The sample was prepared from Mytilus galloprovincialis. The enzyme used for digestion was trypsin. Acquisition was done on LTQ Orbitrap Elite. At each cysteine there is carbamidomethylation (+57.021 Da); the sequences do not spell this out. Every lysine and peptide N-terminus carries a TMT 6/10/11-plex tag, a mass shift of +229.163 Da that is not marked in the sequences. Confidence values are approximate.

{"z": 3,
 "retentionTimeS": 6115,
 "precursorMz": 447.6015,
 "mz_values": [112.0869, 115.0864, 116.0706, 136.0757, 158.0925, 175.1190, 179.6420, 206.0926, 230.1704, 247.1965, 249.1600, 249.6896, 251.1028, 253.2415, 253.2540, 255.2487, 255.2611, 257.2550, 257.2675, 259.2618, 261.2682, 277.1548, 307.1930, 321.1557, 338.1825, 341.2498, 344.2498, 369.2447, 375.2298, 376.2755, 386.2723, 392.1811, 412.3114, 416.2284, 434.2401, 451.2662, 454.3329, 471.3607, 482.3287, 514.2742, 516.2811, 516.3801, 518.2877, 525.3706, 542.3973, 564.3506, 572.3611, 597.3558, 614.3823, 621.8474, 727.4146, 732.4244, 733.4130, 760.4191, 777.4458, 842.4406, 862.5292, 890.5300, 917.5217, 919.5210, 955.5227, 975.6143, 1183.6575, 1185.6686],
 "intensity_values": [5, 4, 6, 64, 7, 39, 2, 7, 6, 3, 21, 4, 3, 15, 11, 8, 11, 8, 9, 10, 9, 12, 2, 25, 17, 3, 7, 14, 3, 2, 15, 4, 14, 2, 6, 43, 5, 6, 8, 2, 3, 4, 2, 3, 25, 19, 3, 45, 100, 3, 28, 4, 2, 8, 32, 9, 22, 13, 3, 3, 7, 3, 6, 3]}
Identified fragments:
- 175.1190: y1
- 338.1825: y2
- 451.2662: y3
- 564.3506: y4
- 727.4146: y5
- 842.4406: y6
- 955.5227: y7
- 386.2723: b1
- 614.3823: b3
- 777.4458: b4
- 890.5300: b5
- 158.0925: y1-NH3
- 321.1557: y2-NH3
- 434.2401: y3-NH3
- 482.3287: b2-NH3
- 597.3558: b3-NH3
- 760.4191: b4-NH3
- 471.3607: a2
- 862.5292: a5
- 249.1600: int. YI-CO
- 277.1548: int. YI
- 392.1811: int. IDY
- 112.0869: Imm-R-NH3
- 136.0757: Imm-Y
- 230.1704: tag ion
Peptide matches:
- RIDYILYR | 0.99
PTMs: only the fixed ones
Theoretical neutral mass: 1339.7815 Da
Precursor mass error: +0.9 ppm
Intensity explained: 71%
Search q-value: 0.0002